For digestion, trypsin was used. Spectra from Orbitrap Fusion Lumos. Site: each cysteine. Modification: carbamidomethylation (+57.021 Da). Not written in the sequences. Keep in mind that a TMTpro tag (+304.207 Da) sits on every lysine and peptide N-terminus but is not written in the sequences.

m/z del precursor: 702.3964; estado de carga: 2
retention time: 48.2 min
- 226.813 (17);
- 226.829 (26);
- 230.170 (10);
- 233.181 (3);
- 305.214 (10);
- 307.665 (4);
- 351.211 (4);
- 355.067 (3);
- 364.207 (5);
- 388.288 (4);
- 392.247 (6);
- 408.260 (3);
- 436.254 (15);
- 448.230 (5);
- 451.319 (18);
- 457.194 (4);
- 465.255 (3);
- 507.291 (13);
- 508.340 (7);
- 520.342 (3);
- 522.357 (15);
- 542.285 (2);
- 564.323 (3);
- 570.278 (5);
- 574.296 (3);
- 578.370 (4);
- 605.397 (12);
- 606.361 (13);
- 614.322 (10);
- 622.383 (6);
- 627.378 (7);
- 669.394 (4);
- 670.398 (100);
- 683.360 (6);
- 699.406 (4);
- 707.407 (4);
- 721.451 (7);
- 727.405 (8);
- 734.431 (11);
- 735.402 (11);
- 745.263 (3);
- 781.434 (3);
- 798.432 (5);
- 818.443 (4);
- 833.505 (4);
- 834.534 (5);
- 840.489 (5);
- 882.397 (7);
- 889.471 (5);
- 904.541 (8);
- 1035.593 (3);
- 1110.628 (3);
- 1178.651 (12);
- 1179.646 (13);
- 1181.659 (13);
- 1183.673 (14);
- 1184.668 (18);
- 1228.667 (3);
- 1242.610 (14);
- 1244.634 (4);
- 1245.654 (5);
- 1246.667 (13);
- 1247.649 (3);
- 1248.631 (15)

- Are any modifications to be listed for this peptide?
  Yes: oxidation on M5.

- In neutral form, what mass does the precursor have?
  It comes to 1402.778 Da, via (m/z − 1.00728) × 2.

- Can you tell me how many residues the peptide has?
  It has 7 residues.

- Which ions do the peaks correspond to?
  670.398,precursor-CH4SO++
451.319,y1
436.254,b1
522.357,y2
606.361,b3
507.291,b2
605.397,y3-CH4SO
735.402,b4
734.431,y4-CH4SO
305.214,whole tag
904.541,y6-CH4SO
798.432,y4
889.471,b6-CH4SO
578.370,a3
818.443,b5-CH4SO
833.505,y5-CH4SO
707.407,a4
669.394,y3
408.260,a1

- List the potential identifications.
  MAVEM[Oxidation]AK
Confidence: 99%
Not ruled out: -

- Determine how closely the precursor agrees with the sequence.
  By calculation the m/z is 702.3977, which means an error of -1.9 ppm.

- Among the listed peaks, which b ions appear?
  b1, b2, b3 and b4.